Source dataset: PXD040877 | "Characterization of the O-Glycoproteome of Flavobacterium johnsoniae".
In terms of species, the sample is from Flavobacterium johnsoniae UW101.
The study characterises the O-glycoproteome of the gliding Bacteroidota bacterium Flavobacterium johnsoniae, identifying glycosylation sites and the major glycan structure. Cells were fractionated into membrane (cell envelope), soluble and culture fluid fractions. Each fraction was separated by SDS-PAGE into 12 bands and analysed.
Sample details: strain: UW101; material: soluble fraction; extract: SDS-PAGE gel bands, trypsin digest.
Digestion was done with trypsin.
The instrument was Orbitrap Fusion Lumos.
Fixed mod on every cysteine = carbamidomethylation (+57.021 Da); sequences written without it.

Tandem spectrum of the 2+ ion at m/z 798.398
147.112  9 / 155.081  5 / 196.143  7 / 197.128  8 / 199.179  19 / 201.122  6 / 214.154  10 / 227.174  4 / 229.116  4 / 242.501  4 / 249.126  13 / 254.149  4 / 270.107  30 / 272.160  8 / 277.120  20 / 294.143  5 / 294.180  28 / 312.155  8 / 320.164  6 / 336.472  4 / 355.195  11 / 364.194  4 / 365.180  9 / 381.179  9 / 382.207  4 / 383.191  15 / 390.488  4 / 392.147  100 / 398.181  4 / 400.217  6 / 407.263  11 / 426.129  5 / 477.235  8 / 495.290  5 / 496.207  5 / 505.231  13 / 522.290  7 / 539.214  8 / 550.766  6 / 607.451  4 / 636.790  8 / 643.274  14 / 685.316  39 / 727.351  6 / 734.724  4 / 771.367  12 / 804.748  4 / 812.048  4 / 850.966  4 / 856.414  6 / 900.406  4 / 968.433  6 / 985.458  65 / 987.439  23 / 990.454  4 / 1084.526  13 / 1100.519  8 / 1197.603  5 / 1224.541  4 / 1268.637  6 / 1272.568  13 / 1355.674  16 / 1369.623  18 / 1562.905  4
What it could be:
1) LLPGDLSEKFDM[+31.9898]AK (90%)
Formula: C70H114N16O24S
Intensity explained: 34%
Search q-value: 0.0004
Residues the ladder does not order: G4-D5, M12-A13
Annotated peaks:
147.112  9 y1 / 155.081  5 unassigned / 196.143  7 unassigned / 197.128  8 unassigned / 199.179  19 a2 / 201.122  6 y2-NH3 / 214.154  10 unassigned / 227.174  4 b2 / 229.116  4 unassigned / 242.501  4 unassigned / 249.126  13 unassigned / 254.149  4 unassigned / 270.107  30 internal PGD / 272.160  8 unassigned / 277.120  20 unassigned / 294.143  5 unassigned / 294.180  28 unassigned / 312.155  8 unassigned / 320.164  6 unassigned / 336.472  4 unassigned / 355.195  11 unassigned / 364.194  4 unassigned / 365.180  9 unassigned / 381.179  9 y3 / 382.207  4 unassigned / 383.191  15 internal LPGD / 390.488  4 unassigned / 392.147  100 unassigned / 398.181  4 unassigned / 400.217  6 unassigned / 407.263  11 unassigned / 426.129  5 internal FDM[+31.9898] / 477.235  8 unassigned / 495.290  5 unassigned / 496.207  5 y4 / 505.231  13 unassigned / 522.290  7 unassigned / 539.214  8 unassigned / 550.766  6 y9++ / 607.451  4 unassigned / 636.790  8 y11++ / 643.274  14 y5 / 685.316  39 y12++ / 727.351  6 unassigned / 734.724  4 unassigned / 771.367  12 y6 / 804.748  4 unassigned / 812.048  4 unassigned / 850.966  4 unassigned / 856.414  6 unassigned / 900.406  4 y7 / 968.433  6 unassigned / 985.458  65 unassigned / 987.439  23 y8 / 990.454  4 unassigned / 1084.526  13 unassigned / 1100.519  8 y9 / 1197.603  5 b11-H2O / 1224.541  4 unassigned / 1268.637  6 unassigned / 1272.568  13 y11 / 1355.674  16 unassigned / 1369.623  18 y12 / 1562.905  4 unassigned